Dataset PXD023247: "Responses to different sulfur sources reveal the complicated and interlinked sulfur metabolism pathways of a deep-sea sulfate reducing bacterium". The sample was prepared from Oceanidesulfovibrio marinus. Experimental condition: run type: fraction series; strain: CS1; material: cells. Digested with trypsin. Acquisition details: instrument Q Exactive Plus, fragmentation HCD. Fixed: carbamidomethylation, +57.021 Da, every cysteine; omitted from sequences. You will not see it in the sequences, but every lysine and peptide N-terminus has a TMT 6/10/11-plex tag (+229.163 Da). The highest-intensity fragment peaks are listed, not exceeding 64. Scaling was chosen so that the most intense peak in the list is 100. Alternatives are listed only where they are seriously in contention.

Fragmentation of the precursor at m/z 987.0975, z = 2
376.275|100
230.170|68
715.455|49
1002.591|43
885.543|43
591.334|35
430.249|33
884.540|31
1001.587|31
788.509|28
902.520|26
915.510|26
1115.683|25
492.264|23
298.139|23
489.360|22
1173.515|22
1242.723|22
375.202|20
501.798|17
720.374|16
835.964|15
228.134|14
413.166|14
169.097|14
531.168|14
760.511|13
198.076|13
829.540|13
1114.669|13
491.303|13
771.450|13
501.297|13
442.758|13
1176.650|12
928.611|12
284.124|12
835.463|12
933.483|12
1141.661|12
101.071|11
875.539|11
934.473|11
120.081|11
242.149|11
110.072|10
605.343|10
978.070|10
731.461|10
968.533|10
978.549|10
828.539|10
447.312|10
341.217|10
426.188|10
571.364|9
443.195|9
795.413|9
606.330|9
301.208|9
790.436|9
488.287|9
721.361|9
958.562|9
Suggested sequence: AEPLTVAFLAGAGGLK, 0.45
Ions assigned: 376.275 y1, 489.360 y2, 731.461 y6, 301.208 b1, 430.249 b2, 1242.723 b10, 120.081 immonium F, 230.170 cleaved tag